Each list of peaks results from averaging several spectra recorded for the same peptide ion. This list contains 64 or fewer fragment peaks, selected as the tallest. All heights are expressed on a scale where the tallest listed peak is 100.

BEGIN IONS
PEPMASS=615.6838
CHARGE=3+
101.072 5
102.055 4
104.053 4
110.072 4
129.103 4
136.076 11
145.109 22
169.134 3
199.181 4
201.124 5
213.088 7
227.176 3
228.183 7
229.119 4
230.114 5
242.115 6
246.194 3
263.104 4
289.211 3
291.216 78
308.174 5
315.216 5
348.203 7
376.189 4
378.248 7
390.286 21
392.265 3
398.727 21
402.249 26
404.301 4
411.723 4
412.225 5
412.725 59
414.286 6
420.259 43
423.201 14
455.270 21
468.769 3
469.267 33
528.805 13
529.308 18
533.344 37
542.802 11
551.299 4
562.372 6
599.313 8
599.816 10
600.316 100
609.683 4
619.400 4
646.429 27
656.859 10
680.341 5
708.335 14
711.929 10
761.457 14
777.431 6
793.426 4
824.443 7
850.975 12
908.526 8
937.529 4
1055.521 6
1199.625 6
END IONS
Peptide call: [iTRAQ4plex]-YDK[iTRAQ4plex]ELFDLLEK[iTRAQ4plex], probability 99%
Matched intensity: 68%
Bonds covered: 10 of 10
Matched peaks: y1 291.22 | y2 420.26 | y3 533.34 | y4 646.43 | y5 761.46 | y6 908.53 | y9²⁺ 711.93 | b1 308.17 | b2 423.20 | b3²⁺ 348.20 | b4 824.44 | b4²⁺ 412.73 | b5 937.53 | b5²⁺ 469.27 | b6²⁺ 542.80 | b7 1199.63 | b7²⁺ 600.32 | b8²⁺ 656.86 | y2-H2O 402.25 | parent-H2O³⁺ 609.68 | internal-LL-CO 199.18 | internal-DL-CO 201.12 | internal-LL 227.18 | internal-DL 229.12 | internal-FD 263.10 | internal-LFD 376.19 | imm(E) 102.06 | imm(Y) 136.08 | cleaved tag 145.11

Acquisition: The sample originates from Plasmodium falciparum. Ion dissociation was performed by HCD.